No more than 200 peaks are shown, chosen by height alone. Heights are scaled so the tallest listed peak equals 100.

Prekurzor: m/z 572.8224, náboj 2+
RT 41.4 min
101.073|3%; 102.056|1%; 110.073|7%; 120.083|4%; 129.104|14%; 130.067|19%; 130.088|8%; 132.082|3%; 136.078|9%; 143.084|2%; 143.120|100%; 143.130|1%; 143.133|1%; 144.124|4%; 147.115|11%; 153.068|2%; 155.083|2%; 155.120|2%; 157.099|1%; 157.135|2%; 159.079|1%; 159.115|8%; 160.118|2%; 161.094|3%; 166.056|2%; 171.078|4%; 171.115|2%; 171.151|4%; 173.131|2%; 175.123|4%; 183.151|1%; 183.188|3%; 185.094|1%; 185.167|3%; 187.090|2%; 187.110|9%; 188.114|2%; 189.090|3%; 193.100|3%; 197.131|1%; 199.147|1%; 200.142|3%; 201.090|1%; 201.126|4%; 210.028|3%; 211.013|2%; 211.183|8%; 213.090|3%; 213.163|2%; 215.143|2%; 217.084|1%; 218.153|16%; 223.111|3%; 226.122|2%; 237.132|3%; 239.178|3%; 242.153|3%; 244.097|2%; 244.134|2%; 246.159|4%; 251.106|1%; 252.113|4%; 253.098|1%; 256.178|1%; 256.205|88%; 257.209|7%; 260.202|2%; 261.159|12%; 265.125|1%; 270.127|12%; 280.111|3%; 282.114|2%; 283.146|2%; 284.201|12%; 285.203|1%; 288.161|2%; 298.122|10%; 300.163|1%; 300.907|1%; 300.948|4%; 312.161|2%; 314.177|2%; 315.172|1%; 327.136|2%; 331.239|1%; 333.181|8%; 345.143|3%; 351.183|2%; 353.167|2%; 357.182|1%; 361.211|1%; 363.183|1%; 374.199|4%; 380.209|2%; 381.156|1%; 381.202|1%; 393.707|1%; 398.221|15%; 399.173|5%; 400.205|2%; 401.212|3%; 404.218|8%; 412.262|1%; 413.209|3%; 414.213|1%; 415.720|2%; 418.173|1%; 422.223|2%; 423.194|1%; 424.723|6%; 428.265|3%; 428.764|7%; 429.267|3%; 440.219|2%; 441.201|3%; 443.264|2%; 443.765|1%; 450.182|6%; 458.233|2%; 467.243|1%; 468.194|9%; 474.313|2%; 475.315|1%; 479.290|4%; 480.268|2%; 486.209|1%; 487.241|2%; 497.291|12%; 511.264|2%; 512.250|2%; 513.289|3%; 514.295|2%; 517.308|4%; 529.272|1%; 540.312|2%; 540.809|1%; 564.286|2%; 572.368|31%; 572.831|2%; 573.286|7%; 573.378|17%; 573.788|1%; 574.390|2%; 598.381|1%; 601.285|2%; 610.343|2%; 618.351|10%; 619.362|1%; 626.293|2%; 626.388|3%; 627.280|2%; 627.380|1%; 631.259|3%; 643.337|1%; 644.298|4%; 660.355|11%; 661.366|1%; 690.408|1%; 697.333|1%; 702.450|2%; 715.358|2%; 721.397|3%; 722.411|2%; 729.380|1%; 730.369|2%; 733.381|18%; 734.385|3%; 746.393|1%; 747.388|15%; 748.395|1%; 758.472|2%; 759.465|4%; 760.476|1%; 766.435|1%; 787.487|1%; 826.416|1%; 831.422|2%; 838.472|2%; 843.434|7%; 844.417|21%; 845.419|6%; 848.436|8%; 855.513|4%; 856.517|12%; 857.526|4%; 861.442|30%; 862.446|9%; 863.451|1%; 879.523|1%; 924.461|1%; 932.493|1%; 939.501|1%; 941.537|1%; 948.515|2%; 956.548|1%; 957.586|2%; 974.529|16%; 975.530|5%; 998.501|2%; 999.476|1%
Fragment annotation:
143.12,a1
256.21,a2
861.44,y8
844.42,y8-NH3
733.38,y7
974.53,y9
218.15,y2
129.10,y1-H2O
284.20,b2
147.12,y1
618.35,y6
862.45,y8 isotope
333.18,y3
130.09,y1-NH3
404.22,y4
843.43,y8-H2O
257.21,a2 isotope
845.42,y8-NH3 isotope
975.53,y9 isotope
517.31,y5
201.13,y2-NH3
144.12,a1 isotope
101.07,imm(Q)
734.39,y7 isotope
189.09,internal DT-CO
242.15,internal LQ
200.14,y2-H2O
345.14,internal QDT
244.10,internal QD
327.14,internal QDT-H2O
215.14,internal TL
458.23,internal LQDT
171.12,b1
422.22,y8-H2O^2
217.08,internal DT
412.26,b3
197.13,internal TL-H2O
863.45,y8 2nd isotope
285.20,b2 isotope
357.18,internal LQD
315.17,y3-H2O
Likeliest peptide: (+57.02)-LLQDTLADAK
Assignment confidence: 0.85
PTMs: carbamidomethylation on the N-terminus | Formula: C49H85N13O18 | Monoisotopic mass: 1143.6136 Da | Precursor error: +14.6 ppm | Share of listed intensity explained: 46% | Cleavages seen: 9 of 9 | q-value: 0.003 | Precursor neutral mass: 1143.630 Da | Residues the ladder does not order: none

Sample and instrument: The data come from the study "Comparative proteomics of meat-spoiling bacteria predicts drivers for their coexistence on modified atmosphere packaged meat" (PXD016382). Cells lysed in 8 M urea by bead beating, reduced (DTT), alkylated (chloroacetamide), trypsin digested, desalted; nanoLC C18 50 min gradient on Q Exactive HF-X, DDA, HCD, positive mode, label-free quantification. Conditions of this sample: material: bacterial cells; medium: meat simulation medium; time: exponential growth phase. The peptides come from proteins digested with trypsin. Measured on Q Exactive HF-X (HCD).